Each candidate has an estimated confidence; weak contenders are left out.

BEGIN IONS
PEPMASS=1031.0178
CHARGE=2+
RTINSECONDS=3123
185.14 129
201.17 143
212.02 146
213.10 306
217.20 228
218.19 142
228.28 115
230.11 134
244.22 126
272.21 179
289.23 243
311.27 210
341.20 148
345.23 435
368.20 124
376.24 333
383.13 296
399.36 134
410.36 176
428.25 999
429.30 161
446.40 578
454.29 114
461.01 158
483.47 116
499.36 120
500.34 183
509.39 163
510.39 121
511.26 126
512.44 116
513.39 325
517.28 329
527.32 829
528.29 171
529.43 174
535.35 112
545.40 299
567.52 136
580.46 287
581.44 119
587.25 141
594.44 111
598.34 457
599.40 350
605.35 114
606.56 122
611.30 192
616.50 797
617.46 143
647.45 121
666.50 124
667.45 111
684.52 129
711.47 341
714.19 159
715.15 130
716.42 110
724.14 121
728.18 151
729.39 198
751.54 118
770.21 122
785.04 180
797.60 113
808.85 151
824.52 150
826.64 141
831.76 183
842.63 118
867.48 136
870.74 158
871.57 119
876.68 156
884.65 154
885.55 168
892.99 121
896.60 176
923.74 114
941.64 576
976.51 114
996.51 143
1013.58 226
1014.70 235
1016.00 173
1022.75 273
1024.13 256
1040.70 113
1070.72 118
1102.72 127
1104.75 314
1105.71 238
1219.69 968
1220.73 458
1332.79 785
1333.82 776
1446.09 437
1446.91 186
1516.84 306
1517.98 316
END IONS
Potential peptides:
1. SEQTVAIIDYGSGNLHSAAK	99%
Modified residues: none
Molecular formula: C88H141N25O32
Calculated monoisotopic mass: 2060.0174 Da
Precursor mass error: +1.7 ppm
Bond coverage: 14 of 19
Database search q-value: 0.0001
Measured neutral mass: 2060.021 Da
What each peak is:
201.17  y2-NH3
217.20  b2
272.21  y3-NH3
289.23  y3
345.23  b3
376.24  y4
428.25  b4-H2O
446.40  b4
513.39  y5
527.32  b5-H2O
545.40  b5
598.34  b6-H2O
616.50  b6
617.46  b6 iso1
711.47  b7-H2O
729.39  b7
797.60  y8
808.85  y16 2+
824.52  b8-H2O
842.63  b8
867.48  y9-NH3
884.65  y9
941.64  y10
1102.72  b10-H2O
1104.75  y11
1105.71  y11 iso1
1219.69  y12
1220.73  y12 iso1
1332.79  y13
1333.82  y13 iso1
1446.09  y14
1446.91  y14 iso1
1516.84  y15
1517.98  y15 iso1

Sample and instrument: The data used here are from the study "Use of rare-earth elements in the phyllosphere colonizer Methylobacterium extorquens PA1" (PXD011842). Species sampled: Methylorubrum extorquens PA1. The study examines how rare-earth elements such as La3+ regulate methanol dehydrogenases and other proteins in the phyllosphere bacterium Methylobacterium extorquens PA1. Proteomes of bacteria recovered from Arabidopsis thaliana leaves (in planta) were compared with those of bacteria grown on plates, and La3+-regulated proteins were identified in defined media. The proteins underwent trypsin digestion. MS2 spectra: HCD, acquired on Orbitrap Fusion. MS2 resolution: low (0.5 m/z tolerance).